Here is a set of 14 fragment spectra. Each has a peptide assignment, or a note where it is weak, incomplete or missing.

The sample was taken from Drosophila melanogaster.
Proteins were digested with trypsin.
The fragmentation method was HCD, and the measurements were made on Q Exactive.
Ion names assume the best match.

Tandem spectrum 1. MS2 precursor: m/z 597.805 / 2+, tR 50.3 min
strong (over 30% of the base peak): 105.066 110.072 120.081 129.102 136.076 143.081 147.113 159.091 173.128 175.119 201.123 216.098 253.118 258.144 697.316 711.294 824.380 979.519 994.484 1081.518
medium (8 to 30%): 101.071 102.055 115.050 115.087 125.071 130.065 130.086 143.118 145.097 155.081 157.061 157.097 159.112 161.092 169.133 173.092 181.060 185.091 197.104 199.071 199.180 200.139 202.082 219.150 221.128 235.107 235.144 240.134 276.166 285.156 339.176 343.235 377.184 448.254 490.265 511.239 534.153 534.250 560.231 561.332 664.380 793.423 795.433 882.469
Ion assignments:
* 175.119 = y1 +R
* 448.254 = y4 +SSV
* 561.332 = y5 +L
* 795.433 = y7 +SF
* 882.469 = y8 +S
* 979.519 = y9 +P
* 490.265 = y9 2+
* 216.098 = b2 +SQ
* 199.071 = b2-NH3
* 285.156 = a3
* 101.071 = imm Q
* 120.081 = imm F
Top hit: SQPSSFLSSVR [fair, 80%]
Neutral mass: 1193.595 Da

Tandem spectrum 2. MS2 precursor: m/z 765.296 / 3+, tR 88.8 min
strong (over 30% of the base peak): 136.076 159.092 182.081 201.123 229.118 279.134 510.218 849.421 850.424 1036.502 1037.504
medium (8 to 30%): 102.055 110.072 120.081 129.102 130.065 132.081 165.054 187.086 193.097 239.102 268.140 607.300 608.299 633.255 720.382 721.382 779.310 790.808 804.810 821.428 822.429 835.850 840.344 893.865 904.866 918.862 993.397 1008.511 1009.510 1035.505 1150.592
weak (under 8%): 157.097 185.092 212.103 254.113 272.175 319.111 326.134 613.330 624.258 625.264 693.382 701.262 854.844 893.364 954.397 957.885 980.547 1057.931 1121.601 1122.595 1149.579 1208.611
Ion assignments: -
Top hit: no confident match
Neutral mass: 2292.866 Da

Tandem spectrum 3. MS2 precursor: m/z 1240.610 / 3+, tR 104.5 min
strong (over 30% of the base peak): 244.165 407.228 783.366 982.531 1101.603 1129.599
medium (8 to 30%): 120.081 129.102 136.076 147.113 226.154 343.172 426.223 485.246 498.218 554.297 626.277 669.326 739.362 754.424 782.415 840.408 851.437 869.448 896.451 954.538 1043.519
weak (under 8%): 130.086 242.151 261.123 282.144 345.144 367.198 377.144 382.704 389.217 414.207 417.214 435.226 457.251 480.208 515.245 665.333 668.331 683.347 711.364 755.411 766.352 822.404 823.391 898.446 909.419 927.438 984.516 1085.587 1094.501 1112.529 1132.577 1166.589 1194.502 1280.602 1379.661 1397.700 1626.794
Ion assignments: -
Top hit: unidentified
Neutral mass: 3718.808 Da

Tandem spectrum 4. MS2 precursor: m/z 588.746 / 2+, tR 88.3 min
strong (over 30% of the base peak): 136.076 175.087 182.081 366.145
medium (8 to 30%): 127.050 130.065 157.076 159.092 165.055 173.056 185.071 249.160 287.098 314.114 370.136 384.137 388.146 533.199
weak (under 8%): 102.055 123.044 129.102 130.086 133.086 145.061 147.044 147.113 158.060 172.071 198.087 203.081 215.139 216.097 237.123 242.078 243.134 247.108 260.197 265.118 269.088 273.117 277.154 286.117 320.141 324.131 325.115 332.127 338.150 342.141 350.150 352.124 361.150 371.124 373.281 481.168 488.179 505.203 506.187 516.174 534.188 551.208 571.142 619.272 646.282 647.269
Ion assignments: -
Top hit: no confident match
Neutral mass: 1175.477 Da

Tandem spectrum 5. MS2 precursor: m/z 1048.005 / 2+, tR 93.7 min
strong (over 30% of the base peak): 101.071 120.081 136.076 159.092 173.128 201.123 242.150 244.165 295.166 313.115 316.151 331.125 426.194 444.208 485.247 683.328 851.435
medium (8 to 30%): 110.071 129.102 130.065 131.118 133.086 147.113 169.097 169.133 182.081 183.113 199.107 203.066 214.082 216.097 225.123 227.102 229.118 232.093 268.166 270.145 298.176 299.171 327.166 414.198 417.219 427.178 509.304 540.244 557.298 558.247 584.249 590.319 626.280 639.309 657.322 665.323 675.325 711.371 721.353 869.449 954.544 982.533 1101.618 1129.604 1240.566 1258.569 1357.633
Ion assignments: -
Top hit: not identified
Neutral mass: 2093.995 Da

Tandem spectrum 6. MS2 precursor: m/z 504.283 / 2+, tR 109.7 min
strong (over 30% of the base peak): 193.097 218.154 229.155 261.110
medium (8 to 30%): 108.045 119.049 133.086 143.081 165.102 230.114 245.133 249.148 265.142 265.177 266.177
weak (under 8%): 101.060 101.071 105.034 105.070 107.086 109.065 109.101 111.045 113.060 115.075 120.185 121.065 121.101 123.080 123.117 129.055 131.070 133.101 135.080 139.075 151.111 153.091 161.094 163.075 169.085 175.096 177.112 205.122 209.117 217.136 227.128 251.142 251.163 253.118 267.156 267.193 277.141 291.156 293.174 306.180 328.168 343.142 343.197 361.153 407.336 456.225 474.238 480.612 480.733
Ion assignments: -
Top hit: no peptide assigned
Neutral mass: 1006.551 Da

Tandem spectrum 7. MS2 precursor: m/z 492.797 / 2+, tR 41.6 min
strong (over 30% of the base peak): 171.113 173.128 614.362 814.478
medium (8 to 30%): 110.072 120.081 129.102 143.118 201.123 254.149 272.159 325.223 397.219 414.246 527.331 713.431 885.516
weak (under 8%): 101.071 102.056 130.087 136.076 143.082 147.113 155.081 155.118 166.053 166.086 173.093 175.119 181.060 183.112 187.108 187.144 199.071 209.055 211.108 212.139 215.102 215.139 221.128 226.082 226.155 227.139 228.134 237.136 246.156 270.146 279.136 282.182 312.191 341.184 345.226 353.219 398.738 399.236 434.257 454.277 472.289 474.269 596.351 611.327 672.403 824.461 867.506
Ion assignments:
* 175.119 = y1 +R
* 713.431 = y6
* 814.478 = y7 +T
* 885.516 = y8 +A
* 171.113 = b2 +VA
* 272.159 = b3 +T
* 398.738 = y7-H2O 2+
* 867.506 = y8-H2O
* 434.257 = y8-H2O 2+
* 254.149 = b3-H2O
* 143.118 = a2
* 270.146 = int. ATP
* 312.191 = int. PTL
Top hit: VATPTLNLR [tentative, 50%]
Neutral mass: 983.579 Da

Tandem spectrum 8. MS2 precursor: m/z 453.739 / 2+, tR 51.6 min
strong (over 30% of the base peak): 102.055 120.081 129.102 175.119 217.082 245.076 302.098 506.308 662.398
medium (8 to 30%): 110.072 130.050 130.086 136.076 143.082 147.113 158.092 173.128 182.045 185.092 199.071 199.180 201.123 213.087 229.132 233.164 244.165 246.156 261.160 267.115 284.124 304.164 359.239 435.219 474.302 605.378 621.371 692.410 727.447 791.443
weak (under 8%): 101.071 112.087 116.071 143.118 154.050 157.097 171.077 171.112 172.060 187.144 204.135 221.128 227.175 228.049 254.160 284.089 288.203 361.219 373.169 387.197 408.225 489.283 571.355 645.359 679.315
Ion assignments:
* 147.113 = y1 +K
* 204.135 = y2 +G
* 662.398 = y6
* 791.443 = y7 +E
* 245.076 = b2 +DE
* 129.102 = y1-H2O
* 130.086 = y1-NH3
* 645.359 = y6-NH3
* 217.082 = a2
* 102.055 = imm E
* 112.087 = imm R-NH3
Top hit: DESSKRGK [tentative, 45%]; or DTKPNFGK [speculative, 20%]
Neutral mass: 905.463 Da

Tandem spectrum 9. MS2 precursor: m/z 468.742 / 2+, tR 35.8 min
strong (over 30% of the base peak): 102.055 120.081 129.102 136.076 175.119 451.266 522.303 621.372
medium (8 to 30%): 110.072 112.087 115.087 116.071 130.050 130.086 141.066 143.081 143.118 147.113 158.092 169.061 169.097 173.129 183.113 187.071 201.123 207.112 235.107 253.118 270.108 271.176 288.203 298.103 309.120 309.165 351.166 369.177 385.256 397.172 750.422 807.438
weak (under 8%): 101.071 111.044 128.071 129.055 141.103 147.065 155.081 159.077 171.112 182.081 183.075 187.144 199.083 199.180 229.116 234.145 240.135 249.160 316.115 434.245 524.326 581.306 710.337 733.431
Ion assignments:
* 175.119 = y1 +R
* 288.203 = y2 +I
* 451.266 = y3 +Y
* 807.438 = y6 +LNE
* 130.050 = b1 +(ac)-S
* 158.092 = y1-NH3
* 271.176 = y2-NH3
* 102.055 = a1
* 112.087 = imm R-NH3
* 136.076 = imm Y
Top hit: (ac)-SLNEYIR [tentative, 45%]
Neutral mass: 935.469 Da

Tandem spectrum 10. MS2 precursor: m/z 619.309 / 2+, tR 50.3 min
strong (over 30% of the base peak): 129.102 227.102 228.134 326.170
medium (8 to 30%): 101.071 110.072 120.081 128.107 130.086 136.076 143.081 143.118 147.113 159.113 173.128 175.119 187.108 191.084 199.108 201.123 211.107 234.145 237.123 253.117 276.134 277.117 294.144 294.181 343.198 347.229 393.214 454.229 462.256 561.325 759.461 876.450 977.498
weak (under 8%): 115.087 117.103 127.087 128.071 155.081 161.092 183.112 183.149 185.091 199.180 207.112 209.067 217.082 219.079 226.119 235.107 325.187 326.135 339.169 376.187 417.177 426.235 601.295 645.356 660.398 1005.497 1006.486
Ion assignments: -
Top hit: none found
Neutral mass: 1236.603 Da

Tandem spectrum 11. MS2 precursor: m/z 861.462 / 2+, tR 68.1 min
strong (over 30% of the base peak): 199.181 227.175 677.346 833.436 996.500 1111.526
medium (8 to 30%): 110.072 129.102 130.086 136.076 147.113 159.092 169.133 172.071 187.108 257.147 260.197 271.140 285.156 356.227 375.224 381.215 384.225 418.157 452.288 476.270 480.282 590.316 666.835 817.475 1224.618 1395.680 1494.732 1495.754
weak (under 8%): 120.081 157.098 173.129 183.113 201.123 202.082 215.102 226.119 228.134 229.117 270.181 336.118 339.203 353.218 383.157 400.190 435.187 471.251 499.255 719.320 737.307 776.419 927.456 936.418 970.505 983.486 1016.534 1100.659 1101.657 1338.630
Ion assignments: -
Top hit: none found
Neutral mass: 1720.909 Da

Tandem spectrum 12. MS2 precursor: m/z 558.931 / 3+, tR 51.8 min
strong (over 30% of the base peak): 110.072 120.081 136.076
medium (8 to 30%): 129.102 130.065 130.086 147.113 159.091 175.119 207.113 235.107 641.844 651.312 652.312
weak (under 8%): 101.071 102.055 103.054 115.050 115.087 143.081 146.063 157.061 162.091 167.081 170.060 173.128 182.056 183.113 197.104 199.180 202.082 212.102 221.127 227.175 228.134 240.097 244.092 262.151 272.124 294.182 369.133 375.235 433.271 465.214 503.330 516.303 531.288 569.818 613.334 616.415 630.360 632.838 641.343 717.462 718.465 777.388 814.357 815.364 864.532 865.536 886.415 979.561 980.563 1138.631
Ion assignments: -
Top hit: unidentified
Neutral mass: 1673.771 Da

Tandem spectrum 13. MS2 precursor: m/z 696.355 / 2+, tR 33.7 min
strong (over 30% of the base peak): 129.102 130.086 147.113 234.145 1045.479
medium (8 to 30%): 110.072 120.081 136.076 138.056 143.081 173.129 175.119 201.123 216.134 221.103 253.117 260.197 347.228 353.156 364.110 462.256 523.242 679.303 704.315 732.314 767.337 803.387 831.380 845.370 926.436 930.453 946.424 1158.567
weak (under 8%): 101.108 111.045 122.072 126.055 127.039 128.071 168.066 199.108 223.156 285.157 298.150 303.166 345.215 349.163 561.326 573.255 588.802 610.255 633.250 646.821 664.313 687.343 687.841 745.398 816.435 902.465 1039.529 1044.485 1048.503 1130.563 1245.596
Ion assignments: -
Top hit: unknown
Neutral mass: 1390.695 Da

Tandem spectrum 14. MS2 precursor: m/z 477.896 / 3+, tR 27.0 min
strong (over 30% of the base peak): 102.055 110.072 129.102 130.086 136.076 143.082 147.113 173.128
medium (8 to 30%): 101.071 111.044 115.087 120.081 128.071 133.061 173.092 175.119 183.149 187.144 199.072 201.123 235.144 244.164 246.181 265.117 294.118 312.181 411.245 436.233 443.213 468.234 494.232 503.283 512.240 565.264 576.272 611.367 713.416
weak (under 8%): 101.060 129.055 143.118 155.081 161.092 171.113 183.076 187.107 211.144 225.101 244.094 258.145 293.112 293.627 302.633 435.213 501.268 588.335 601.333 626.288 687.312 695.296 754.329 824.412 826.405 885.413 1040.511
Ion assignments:
* 147.113 = y1 +K
* 588.335 = y5
* 1040.511 = y9
* 129.102 = y1-H2O
* 130.086 = y1-NH3
* 258.145 = y2-H2O
* 512.240 = y9-NH3 2+
* 576.272 = y10-H2O 2+
* 235.144 = a2
* 101.071 = imm Q
* 102.055 = imm E
* 110.072 = imm H
* 136.076 = imm Y
Top hit: VYEAEDHAQLEK [fair, 65%]
Neutral mass: 1430.666 Da